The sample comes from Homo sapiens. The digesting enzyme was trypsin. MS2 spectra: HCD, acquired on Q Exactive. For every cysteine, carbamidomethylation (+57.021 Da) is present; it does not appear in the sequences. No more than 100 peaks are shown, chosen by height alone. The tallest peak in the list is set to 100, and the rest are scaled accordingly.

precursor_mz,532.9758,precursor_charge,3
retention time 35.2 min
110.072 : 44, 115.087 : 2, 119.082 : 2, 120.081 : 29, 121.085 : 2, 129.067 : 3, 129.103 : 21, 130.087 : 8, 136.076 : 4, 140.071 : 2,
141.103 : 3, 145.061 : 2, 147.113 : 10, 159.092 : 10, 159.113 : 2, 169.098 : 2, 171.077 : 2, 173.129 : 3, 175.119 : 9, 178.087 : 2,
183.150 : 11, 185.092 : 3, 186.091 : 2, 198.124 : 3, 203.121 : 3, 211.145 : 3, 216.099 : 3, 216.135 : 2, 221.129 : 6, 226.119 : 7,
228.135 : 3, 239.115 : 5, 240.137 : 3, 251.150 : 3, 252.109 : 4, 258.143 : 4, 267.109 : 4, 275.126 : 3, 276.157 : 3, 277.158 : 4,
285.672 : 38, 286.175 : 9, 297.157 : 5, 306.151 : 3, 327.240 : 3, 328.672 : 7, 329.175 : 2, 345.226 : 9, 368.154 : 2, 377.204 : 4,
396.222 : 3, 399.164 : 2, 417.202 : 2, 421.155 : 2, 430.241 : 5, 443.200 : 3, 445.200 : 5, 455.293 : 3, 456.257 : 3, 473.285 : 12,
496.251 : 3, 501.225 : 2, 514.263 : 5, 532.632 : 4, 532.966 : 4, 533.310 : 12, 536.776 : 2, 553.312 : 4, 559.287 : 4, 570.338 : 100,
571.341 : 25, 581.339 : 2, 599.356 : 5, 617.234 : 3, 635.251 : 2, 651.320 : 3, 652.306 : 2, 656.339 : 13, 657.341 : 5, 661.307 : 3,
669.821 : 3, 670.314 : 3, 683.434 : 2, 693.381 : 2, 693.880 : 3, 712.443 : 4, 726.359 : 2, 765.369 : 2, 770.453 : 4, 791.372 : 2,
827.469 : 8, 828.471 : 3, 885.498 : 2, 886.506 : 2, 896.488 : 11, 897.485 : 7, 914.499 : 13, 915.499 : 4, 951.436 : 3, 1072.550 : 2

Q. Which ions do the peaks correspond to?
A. {"175.119": "y1", "345.226": "y3", "473.285": "y4", "570.338": "y5", "285.672": "y5++", "770.453": "y7", "327.240": "b3", "455.293": "b4", "599.356": "b6", "712.443": "b7", "827.469": "b8", "914.499": "b9", "456.257": "y4-NH3", "553.312": "y5-NH3", "277.158": "y5-NH3++", "211.145": "b2-NH3", "581.339": "b6-H2O", "896.488": "b9-H2O", "886.506": "a9", "145.061": "GS internal", "198.124": "PQ-CO internal", "226.119": "PQ internal", "228.135": "VQ internal", "297.157": "PQA internal", "286.175": "y5++ iso1", "571.341": "y5 iso1", "828.471": "b8 iso1", "897.485": "b9-H2O iso1", "915.499": "b9 iso1"}

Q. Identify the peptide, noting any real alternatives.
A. {"KVVQGSLDSLPQAVR": "99%"}

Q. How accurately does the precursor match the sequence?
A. Taking 532.9738 as the calculated m/z, the error equals +3.8 ppm.